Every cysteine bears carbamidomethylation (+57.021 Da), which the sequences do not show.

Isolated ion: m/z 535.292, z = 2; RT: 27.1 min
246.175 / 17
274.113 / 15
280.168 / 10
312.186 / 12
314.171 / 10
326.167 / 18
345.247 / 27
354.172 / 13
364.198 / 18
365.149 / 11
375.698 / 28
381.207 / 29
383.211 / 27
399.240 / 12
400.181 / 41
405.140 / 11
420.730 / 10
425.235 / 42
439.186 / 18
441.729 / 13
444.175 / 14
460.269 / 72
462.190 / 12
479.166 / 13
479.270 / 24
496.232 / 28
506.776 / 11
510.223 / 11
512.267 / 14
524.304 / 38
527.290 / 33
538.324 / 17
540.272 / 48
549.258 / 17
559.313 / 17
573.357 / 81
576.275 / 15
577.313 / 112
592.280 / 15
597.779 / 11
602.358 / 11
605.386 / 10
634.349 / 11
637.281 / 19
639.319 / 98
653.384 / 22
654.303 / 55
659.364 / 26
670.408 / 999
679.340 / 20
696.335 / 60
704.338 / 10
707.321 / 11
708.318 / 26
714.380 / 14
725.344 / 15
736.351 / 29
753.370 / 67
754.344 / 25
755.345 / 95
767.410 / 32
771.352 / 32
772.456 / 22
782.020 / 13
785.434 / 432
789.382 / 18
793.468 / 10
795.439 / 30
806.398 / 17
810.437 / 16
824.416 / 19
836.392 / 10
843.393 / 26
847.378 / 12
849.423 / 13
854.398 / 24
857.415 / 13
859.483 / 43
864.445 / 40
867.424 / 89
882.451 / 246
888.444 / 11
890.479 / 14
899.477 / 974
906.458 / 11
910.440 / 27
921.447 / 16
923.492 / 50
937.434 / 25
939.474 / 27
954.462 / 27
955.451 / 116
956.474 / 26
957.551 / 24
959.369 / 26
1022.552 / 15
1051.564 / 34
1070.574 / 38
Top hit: GLNDPIDVVK 99%
Molecular formula: C47H80N12O16; Calculated monoisotopic mass: 1068.5815 Da; Intensity explained: 59%; Cleavages seen: 7 of 9; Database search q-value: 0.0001; From protein: Cyanide hydratase (PDIGIT_LOCUS6106, A0A9W4UBP4); Organism: Periconia digitata; Measured neutral mass: 1068.569 Da
Assigned peaks: {"314.171": "int. DVV", "326.167": "int. DPI", "345.247": "y3", "400.181": "b4", "425.235": "int. PIDV", "441.729": "y8-NH3²⁺", "460.269": "y4", "524.304": "int. PIDVV", "573.357": "y5", "653.384": "y6-NH3", "670.408": "y6", "708.318": "b7-NH3", "725.344": "b7", "785.434": "y7", "806.398": "b8-H2O", "824.416": "b8", "882.451": "y8-NH3", "899.477": "y8", "906.458": "b9-NH3"}

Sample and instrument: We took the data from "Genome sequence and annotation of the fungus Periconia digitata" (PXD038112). The sample analysed here came from Periconia digitata. Sample conditions: strain: Y3 (CNCM I-4278); material: mycelium. Cleaved with trypsin. Data acquired on timsTOF Pro.